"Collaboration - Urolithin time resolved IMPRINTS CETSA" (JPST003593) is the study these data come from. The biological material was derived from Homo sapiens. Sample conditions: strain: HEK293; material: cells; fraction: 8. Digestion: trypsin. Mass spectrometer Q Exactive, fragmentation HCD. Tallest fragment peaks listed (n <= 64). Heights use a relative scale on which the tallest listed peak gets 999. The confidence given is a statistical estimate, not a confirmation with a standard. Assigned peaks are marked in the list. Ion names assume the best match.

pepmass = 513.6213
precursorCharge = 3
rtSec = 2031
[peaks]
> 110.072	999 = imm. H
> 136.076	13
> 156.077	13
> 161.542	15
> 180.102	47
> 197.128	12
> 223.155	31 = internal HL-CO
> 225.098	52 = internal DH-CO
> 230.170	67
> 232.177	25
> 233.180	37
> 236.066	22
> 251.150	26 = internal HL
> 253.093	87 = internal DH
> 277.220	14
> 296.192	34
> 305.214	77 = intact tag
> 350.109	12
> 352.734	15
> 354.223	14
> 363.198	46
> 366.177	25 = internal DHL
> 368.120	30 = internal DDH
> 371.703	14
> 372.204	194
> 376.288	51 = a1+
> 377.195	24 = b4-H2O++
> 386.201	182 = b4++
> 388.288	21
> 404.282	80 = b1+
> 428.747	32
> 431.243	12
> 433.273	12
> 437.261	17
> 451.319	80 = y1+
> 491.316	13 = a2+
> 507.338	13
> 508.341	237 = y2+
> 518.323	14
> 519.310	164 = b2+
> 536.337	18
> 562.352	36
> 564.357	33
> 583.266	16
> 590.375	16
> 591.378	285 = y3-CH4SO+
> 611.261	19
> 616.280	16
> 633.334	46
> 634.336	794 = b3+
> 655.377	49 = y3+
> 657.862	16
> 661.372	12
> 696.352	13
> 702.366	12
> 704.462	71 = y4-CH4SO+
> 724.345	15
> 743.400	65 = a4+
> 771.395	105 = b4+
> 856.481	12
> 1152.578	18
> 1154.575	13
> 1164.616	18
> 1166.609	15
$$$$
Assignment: [TMTpro]-VDDHLM[Oxidation]GK[TMTpro] (prob. 0.99)
Chemical formula: C54[13C]14H113N13[15N]4O20S
Calculated mass: 1537.8420 Da
Matched intensity: 77%
Backbone bonds with an ion: 7 of 7
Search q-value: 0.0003
Neutral mass: 1537.842 Da
Residues the ladder does not order: none